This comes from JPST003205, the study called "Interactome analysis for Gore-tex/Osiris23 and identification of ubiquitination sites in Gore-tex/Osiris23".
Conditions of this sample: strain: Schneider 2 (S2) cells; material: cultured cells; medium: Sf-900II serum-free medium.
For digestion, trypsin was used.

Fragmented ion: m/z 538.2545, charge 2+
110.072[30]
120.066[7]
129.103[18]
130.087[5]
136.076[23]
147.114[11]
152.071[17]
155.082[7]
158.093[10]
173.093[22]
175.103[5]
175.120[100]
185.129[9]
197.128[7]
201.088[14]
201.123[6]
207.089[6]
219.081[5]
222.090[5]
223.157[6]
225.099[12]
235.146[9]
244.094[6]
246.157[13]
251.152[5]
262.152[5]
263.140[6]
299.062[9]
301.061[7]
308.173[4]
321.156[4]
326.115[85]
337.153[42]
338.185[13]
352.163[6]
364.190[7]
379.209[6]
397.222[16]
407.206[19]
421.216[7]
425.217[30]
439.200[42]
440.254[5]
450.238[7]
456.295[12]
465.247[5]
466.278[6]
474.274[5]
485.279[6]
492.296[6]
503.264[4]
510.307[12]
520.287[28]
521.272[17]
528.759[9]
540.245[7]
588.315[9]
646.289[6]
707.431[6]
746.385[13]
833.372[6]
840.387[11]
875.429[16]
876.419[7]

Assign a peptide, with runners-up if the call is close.
1. AEESANIDAR (near certain, 99%)

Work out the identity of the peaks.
[(158.09, "y1-NH3"), (173.09, "a2"), (175.12, "y1"), (201.09, "b2"), (246.16, "y2"), (474.27, "y4"), (588.32, "y5"), (746.39, "y7"), (875.43, "y8")]

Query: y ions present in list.
y1, y2, y4, y5, y7 and y8.